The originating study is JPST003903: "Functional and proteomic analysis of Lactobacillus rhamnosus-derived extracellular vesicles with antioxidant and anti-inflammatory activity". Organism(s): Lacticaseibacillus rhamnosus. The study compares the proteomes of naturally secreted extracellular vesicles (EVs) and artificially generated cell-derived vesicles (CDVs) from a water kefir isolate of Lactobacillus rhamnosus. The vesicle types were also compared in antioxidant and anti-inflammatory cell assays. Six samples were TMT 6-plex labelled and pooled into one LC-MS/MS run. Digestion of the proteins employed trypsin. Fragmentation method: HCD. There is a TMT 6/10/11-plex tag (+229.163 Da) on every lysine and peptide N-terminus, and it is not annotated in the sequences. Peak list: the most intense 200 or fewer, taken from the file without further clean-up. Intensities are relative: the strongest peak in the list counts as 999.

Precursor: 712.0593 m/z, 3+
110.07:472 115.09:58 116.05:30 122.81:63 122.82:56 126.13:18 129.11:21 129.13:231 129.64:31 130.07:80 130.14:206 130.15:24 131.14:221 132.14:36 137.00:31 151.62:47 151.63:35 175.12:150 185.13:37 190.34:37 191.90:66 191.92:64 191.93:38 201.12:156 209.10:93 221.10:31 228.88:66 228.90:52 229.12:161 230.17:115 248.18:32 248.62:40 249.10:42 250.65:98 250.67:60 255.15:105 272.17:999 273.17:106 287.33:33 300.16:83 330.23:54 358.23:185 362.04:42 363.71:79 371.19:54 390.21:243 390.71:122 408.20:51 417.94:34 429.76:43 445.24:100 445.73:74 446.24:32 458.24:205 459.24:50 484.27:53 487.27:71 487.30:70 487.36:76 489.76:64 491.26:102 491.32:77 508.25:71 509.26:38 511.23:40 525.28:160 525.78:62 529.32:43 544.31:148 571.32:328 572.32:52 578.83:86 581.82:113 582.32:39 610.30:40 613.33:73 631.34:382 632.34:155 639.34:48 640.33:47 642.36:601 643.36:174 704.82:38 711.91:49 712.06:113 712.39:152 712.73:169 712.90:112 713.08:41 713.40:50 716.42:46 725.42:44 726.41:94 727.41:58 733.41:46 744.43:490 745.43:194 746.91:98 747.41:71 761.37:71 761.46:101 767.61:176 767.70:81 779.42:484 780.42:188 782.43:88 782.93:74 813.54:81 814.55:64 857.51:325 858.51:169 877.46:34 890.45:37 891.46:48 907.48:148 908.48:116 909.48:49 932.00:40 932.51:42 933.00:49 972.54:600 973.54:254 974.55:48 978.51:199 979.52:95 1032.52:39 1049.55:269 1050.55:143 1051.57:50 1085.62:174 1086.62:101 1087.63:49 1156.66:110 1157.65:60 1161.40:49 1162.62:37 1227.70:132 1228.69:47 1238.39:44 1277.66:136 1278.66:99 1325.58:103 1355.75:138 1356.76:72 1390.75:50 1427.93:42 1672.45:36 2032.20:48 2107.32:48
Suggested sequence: QWSLLN[+0.9840]LAAQHALGEPR (0.99)
Precursor error: +1.3 ppm; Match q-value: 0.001; Order not fixed by the main ion series: G14-E15
Fragment annotation:
272.17	y2
642.36	y6
972.54	b6
744.43	b4
779.42	y7
110.07	H immonium
631.34	b3
571.32	y5
857.51	b5
1049.55	y10
973.54	b6 M+1
390.21	y7^2
129.13	reporter ion
131.14	reporter ion
130.14	reporter ion
458.24	y4
978.51	y9
745.43	b4 M+1
780.42	y7 M+1
358.23	b1
1085.62	b7
643.36	y6 M+1
712.73	precursor^3 M+2
858.51	b5 M+1
229.12	internal-LN[+0.9840]
525.28	y10^2
201.12	internal-SL
632.34	b3 M+1
712.39	precursor^3 M+1
175.12	y1
544.31	b2
907.48	y8
1050.55	y10 M+1
1355.75	b10
1277.66	y12
1227.70	b9
390.71	y7^2 M+1
908.48	y8 M+1
230.17	whole tag
712.06	precursor^3
581.82	y11^2
1156.66	b8
273.17	y2 M+1
255.15	y2-17
1086.62	b7 M+1
445.24	y8-18^2
1278.66	y12 M+1
746.91	b11^2
979.52	y9 M+1
726.41	b4-18
209.10	internal-HA
782.43	b12^2
300.16	internal-N[+0.9840]LA
445.73	y8-17^2
782.93	b12^2 M+1
613.33	b3-18
1356.76	b10 M+1
747.41	b11^2 M+1
489.76	y9^2
525.78	y10^2 M+1
1157.65	b8 M+1
727.41	b4-18 M+1
371.19	internal-N[+0.9840]LAA
330.23	a1
572.32	y5 M+1
408.20	internal-AAQH
459.24	y4 M+1
1390.75	y13
1087.63	b7 M+2
909.48	y8 M+2
639.34	y12^2
974.55	b6 M+2
932.00	b15^2
582.32	y11^2 M+1
1032.52	y10-17
1162.62	y11
185.13	internal-LA
890.45	y8-17
132.14	reporter ion M+1
446.24	y8-17^2 M+1
130.15	reporter ion
126.13	reporter ion